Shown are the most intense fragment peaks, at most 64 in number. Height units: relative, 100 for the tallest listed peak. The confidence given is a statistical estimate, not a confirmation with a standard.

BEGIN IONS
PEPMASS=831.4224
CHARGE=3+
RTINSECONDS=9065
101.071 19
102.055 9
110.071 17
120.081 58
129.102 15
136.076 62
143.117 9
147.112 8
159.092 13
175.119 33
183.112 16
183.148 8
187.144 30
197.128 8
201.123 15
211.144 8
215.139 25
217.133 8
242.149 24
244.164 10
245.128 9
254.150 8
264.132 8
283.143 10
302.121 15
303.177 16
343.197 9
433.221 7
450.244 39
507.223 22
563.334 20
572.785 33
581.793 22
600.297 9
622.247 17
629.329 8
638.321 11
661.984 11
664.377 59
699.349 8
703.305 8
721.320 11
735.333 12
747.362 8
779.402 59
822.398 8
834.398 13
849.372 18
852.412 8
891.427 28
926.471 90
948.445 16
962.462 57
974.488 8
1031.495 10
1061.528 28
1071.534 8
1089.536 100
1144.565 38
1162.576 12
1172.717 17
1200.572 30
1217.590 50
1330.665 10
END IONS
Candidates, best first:
  IPFFDDVGAVTLQYFDTLFQR | 0.99
Modifications: none
Formula: C119H170N26O33
Calculated mass: 2491.2424 Da
Error: +1.2 ppm
Bond coverage: 16 of 20
Protein: SCY1-like protein 2 (Scyl2, Q8CFE4)
Protein positions: 324-344
Protein's organism: Mus musculus
Order taken from the database: I1-P2, F3-D6
Annotation:
101.071,immonium Q
120.081,immonium F
136.076,immonium Y
175.119,y1
183.112,int VT-18
183.148,a2
187.144,int TL-28
197.128,int TL-18
201.123,int VT
211.144,b2
215.139,int TL
217.133,int PF-28
242.149,int LQ
245.128,int PF
303.177,y2
343.197,int TLQ
433.221,y3-17
450.244,y3
507.223,int PFFD
563.334,y4
600.297,y9-18^2
622.247,int PFFDD
664.377,y5
721.320,int PFFDDV
735.333,b6
779.402,y6
834.398,b7
891.427,b8
926.471,y7
962.462,b9
1061.528,b10
1071.534,y8-18
1089.536,y8
1144.565,b11-18
1162.576,b11
1200.572,y9-17
1217.590,y9
1330.665,y10

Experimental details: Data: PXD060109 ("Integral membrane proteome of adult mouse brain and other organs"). This one is from Mus musculus. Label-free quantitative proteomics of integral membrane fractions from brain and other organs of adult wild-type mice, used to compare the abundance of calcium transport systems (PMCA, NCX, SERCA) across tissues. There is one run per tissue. Conditions of this sample: genotype: wild type; material: kidney; extract: integral membrane fraction (carbonate-extracted); time: adult. Proteolysis was carried out with trypsin.